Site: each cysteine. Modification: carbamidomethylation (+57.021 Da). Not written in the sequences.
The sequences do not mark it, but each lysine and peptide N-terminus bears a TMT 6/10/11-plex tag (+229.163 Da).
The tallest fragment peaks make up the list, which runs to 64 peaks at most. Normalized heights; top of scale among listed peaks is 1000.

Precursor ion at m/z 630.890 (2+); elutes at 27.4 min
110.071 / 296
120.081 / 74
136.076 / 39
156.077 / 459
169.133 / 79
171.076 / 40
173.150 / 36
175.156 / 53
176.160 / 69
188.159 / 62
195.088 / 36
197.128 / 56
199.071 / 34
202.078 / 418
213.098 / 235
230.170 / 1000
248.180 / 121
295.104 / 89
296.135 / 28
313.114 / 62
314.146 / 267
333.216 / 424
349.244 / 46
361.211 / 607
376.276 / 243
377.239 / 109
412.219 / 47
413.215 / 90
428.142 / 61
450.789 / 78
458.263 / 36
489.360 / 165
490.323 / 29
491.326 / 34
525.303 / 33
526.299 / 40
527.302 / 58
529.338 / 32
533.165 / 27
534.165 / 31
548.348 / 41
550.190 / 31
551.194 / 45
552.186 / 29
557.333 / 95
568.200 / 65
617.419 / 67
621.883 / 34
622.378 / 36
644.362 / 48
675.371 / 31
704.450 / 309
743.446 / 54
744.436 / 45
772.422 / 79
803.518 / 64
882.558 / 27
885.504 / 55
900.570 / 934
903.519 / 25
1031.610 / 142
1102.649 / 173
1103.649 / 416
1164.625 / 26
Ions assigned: 230.17 (cleaved tag); 333.22 (a1); 361.21 (b1); 376.28 (y1); 412.22 (int PVSQ); 450.79 (y6 2+); 458.26 (b2); 489.36 (y2); 525.30 (int PVSQL); 529.34 (a3); 557.33 (b3); 617.42 (y3); 621.88 (parent-H2O 2+); 622.38 (parent-NH3 2+); 644.36 (b4); 704.45 (y4); 772.42 (b5); 803.52 (y5); 882.56 (y6-H2O); 885.50 (b6); 900.57 (y6)
Candidates:
1. MPVSQLK [0.99]
Share of listed intensity explained: 51%
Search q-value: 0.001
Measured neutral mass: 1259.765 Da

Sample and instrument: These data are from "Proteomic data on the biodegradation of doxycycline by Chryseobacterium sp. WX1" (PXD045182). The sample is from Chryseobacterium sp. P567. Experimental condition: strain: WX1; material: cells; time: 24 h; medium: doxycycline degradation medium. Protein digestion was performed with trypsin. Instrument used: Orbitrap Exploris 480. Fragmentation used: HCD.